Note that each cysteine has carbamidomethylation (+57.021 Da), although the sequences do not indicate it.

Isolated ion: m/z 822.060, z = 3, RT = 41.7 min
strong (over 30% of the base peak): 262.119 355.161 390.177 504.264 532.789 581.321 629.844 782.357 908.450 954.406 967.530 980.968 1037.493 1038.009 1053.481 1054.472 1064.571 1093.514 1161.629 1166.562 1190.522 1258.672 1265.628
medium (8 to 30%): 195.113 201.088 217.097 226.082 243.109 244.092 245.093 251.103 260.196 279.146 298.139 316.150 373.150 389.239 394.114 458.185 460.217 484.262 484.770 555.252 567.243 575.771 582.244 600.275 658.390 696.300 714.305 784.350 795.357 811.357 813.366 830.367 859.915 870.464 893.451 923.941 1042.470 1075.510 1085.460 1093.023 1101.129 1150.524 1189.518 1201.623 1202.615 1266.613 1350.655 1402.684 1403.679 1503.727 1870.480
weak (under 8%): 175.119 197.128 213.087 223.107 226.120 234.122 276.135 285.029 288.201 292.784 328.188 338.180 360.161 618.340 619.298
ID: FNQLNEDVTHVIVGDYDDELK with an M+1 precursor (strong, 90%)
Modified residues: none
Elemental formula: C108H163N27O39
Theoretical neutral mass: 2462.1601 Da
Source protein: DNA topoisomerase 2-binding protein 1 (TOPBP1, Q92547)
Organism: Homo sapiens
Precursor neutral mass: 2463.158 Da (M+1 peak)
Residues whose order the peaks leave open: F1-N2, E6-V8, G14-D15, L20-K21
Fragment ions:
954.41  y8
1166.56  y10
1053.48  y9
390.18  b3
1037.49  y18 2+
262.12  b2
980.97  y17 2+
1265.63  y11
504.26  y4
782.36  y6
1150.52  b20-NH3 2+
298.14  DVT-H2O internal
373.15  b3-NH3
1403.68  y12 isotope
260.20  y2
923.94  y16 2+
1503.73  y13
1402.68  y12
316.15  DVT internal
245.09  b2-NH3
1093.02  y19-NH3 2+
600.28  b5-NH3
458.19  NEDV internal
389.24  y3
619.30  y5
338.18  VTH internal
234.12  a2

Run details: Sample species: Homo sapiens. Fragmentation mode: HCD.